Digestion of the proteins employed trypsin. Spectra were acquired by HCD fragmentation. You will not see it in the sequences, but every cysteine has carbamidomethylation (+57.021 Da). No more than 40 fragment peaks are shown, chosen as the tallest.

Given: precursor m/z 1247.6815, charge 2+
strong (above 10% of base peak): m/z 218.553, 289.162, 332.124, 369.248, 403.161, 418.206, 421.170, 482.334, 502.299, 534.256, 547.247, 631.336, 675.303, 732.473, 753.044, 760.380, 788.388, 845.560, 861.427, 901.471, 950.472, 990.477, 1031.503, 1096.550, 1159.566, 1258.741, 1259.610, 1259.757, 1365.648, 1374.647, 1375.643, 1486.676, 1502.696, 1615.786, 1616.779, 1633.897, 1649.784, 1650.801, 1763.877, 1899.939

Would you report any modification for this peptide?
None.

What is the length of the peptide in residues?
Residue count: 23.

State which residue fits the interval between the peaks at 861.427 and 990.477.
The spacing of 129.050 matches glutamate (E), whose residue mass is 129.043.

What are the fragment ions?
y5 (502.299) | y6 (631.336) | y7 (760.380) | y8 (861.427) | y9 (990.477) | y12 (1365.648) | y15 (1649.784) | y17 (1899.939) | y17 2+ (950.472) | b4 (369.248) | b5 (482.334) | b7 (732.473) | b8 (845.560) | b12 (1258.741) | y14-NH3 2+ (788.388)

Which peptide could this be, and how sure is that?
1. ILAAILHLGNIEFVETEEGGLQK (prob. 0.99)
Probable second peptide in the scan: DFSALESQLQDTQELLQEENR, 2+, precursor 1247.10. Ions: y2 (289.162) | y3 (418.206) | b4 (421.170) | b5 (534.256) | y4 (547.247) | y5 (675.303) | y7 (901.471) | y10 (1259.610) | y11 (1374.647) | y12 (1502.696) | y13 (1615.786)